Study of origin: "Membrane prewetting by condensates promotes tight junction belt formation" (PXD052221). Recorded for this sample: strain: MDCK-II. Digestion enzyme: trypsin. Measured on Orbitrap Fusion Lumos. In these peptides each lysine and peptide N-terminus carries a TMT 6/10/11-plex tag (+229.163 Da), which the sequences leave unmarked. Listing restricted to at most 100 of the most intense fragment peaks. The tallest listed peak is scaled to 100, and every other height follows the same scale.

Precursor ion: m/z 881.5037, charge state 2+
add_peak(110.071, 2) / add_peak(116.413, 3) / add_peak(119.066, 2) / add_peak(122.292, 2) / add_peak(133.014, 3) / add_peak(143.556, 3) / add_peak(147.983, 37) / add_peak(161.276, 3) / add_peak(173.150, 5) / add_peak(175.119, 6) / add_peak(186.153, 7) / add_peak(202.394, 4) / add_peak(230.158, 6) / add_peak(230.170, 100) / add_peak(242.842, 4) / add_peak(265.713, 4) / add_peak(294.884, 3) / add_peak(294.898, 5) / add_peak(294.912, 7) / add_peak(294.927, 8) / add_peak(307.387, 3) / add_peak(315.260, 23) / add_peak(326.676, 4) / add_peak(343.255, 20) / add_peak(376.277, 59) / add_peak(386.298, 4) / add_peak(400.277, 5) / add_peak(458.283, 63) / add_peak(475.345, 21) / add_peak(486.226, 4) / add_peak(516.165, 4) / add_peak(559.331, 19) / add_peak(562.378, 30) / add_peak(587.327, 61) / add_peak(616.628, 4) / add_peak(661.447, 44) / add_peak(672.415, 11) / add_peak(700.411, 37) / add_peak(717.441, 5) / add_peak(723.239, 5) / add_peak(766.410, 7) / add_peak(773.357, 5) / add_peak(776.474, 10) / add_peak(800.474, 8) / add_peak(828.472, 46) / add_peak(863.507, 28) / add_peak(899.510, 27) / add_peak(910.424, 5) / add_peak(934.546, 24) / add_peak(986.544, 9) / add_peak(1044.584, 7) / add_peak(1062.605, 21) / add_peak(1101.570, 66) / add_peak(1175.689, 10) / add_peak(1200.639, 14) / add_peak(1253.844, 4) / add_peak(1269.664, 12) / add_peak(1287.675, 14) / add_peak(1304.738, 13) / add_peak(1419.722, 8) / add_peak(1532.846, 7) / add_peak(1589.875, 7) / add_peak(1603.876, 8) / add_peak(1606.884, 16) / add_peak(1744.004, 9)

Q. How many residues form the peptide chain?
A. Length: 12 residues.

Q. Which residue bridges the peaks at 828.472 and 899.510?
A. Gap of 71.038 observed, consistent with residue mass 71.037 for alanine (A).

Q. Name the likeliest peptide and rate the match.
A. LDELQASDVSVK [99%]

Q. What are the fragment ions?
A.
376.28,y1
475.35,y2
562.38,y3
661.45,y4
776.47,y5
863.51,y6
934.55,y7
1062.61,y8
1175.69,y9
1304.74,y10
343.26,b1
458.28,b2
587.33,b3
700.41,b4
828.47,b5
899.51,b6
986.54,b7
1101.57,b8
1200.64,b9
1287.68,b10
1044.58,y8-H2O
1269.66,b10-H2O
315.26,a1
559.33,a3
672.42,a4
800.47,a5
230.17,cleaved tag

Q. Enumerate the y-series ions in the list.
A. y1, y2, y3, y4, y5, y6, y7, y8, y9 and y10.

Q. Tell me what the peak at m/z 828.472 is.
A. m/z 828.472 corresponds to b5, i.e. the first 5 residues (LDELQ), charge 1+.

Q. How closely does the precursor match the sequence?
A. The theoretical value, m/z 881.5036, yields a relative error of +0.2 ppm.